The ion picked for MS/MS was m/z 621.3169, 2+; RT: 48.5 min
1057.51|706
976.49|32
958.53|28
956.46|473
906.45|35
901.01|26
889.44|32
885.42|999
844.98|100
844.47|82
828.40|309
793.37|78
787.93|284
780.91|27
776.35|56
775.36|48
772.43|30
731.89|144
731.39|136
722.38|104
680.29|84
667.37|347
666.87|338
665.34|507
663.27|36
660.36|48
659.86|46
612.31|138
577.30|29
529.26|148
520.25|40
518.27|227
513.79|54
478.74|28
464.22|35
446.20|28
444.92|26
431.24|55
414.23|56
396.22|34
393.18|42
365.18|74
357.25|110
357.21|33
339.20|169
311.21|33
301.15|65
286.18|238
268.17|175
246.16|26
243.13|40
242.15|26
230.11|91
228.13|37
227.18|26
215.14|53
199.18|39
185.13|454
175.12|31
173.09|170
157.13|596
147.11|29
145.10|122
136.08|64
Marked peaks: 175.12 (y1 +R); 246.16 (y2 +A); 431.24 (y4 +NA); 518.27 (y5 +S); 665.34 (y6 +F); 828.40 (y7 +Y); 885.42 (y8 +G); 956.46 (y9 +A); 478.74 (y9++); 1057.51 (y10 +T); 529.26 (y10++); 185.13 (b2 +AI); 286.18 (b3 +T); 357.21 (b4 +A); 414.23 (b5 +G); 577.30 (b6 +Y); 520.25 (y10-H2O++); 268.17 (b3-H2O); 339.20 (b4-H2O); 396.22 (b5-H2O); 157.13 (a2); 612.31 (parent-H2O++); 145.10 (internal-TA-CO); 173.09 (internal-TA); 215.14 (internal-IT); 230.11 (internal-TAG); 393.18 (internal-TAGY); 136.08 (Y immonium)
Proposed sequence: AITAGYFSNAAR
Confidence in the match: secure
PTMs: none; Formula: C55H84N16O17; Theoretical neutral mass: 1240.6200 Da; Error: -0.6 ppm; Bonds covered: 9 of 11; From protein: Pre-mRNA-splicing factor ATP-dependent RNA helicase-like protein cdc28 (cdc28, Q10752); Position in protein: 962-973; Protein's organism: Schizosaccharomyces pombe; Precursor neutral mass: 1240.619 Da; Residues whose order the peaks leave open: A1-I2, N9-A10

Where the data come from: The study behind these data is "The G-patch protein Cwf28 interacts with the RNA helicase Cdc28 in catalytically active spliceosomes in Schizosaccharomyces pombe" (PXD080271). Source species: Schizosaccharomyces pombe. Recorded for this sample: strain: h- cwf28-TAP::KanMX4; genotype: Cwf28 C-terminally TAP-tagged; material: tandem affinity purification eluate from cells; treatment: bait: Cwf28-TAP; medium: YE + 5S, 32 °C; extract: tandem affinity purification, tryptic digest. Digestion of the proteins employed trypsin. Instrument: LTQ Orbitrap Elite; fragmentation: HCD.